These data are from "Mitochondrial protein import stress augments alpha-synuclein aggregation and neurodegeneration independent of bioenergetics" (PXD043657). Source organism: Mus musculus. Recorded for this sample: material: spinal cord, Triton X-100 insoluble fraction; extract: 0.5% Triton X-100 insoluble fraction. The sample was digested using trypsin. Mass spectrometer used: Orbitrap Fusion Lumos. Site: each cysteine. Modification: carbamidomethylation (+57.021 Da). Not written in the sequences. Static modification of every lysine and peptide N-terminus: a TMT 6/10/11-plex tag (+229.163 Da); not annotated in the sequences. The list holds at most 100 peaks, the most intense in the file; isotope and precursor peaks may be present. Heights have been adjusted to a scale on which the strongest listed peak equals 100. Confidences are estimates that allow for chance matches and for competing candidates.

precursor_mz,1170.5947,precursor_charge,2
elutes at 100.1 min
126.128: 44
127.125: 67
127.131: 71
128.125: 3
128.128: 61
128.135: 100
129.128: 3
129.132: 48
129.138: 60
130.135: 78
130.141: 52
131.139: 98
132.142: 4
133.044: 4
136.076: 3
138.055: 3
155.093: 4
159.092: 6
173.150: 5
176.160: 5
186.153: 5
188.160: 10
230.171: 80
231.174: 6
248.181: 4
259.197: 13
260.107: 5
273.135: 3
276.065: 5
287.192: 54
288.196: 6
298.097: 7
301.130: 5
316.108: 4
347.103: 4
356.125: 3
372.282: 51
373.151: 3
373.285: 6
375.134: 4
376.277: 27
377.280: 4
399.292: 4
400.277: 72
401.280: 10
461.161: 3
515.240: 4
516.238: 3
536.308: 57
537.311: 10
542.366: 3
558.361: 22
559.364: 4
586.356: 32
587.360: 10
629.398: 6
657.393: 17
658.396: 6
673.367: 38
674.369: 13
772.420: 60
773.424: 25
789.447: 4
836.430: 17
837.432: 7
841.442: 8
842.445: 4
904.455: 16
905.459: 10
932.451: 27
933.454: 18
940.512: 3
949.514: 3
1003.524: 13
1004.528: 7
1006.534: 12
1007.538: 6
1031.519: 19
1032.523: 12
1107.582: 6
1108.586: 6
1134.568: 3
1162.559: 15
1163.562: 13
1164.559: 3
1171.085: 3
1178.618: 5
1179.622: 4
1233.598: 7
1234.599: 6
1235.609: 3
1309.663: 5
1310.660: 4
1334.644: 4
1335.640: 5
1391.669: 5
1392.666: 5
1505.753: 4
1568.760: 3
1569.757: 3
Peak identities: y1+ (376.277); y2+ (536.308); y3+ (673.367); y4+ (836.430); y5+ (949.514); y6+ (1006.534); y7+ (1107.582); y8+ (1178.618); y9+ (1309.663); y11+ (1568.760); b1+ (287.192); b2+ (400.277); b3+ (586.356); b4+ (657.393); b5+ (772.420); b6+ (932.451); b7+ (1031.519); b8+ (1162.559); b9+ (1233.598); b10+ (1334.644); b11+ (1391.669); a1+ (259.197); a2+ (372.282); a3+ (558.361); a4+ (629.398); a6+ (904.455); a7+ (1003.524); a8+ (1134.568); internal CV (260.107); internal YH-CO (273.135); internal DC (276.065); internal HC (298.097); internal YH (301.130); internal ADC (347.103); internal WAD (373.151); internal DCV (375.134); internal YHC (461.161); Imm-C(cam) (133.044); Imm-Y (136.076); Imm-W (159.092); cleaved tag (230.171); reporter ion (126.128); reporter ion (127.125); reporter ion (127.131); reporter ion (128.125); reporter ion (128.128); reporter ion (128.135); reporter ion (129.128); reporter ion (129.132); reporter ion (129.138); reporter ion (130.135); reporter ion (130.141); reporter ion (131.139); reporter ion 13C (132.142); cleaved tag 13C (231.174); b1+ 13C (288.196); a2+ 13C (373.285); y1+ 13C (377.280); b2+ 13C (401.280); y2+ 13C (537.311); a3+ 13C (559.364); b3+ 13C (587.360); b4+ 13C (658.396); y3+ 13C (674.369); b5+ 13C (773.424); y4+ 13C (837.432); a6+ 13C (905.459); b6+ 13C (933.454); a7+ 13C (1004.528); y6+ 13C (1007.538); b7+ 13C (1032.523); y7+ 13C (1108.586); b8+ 13C (1163.562); b8+ 13C2 (1164.559); y8+ 13C (1179.622); b9+ 13C (1234.599); b9+ 13C2 (1235.609); y9+ 13C (1310.660); b10+ 13C (1335.640); b11+ 13C (1392.666); y11+ 13C (1569.757)
Putative peptide: GLWADCVMATGLYHCK
Estimated confidence: 99%
Formula: C98[13C]8H164N24[15N]2O27S3
Theoretical neutral mass: 2339.1630 Da
Explained intensity: 95%
From protein: Claudin-11 (Cldn11, Q60771)
Location: 51-66
Taxon: Mus musculus
Measured neutral mass: 2339.175 Da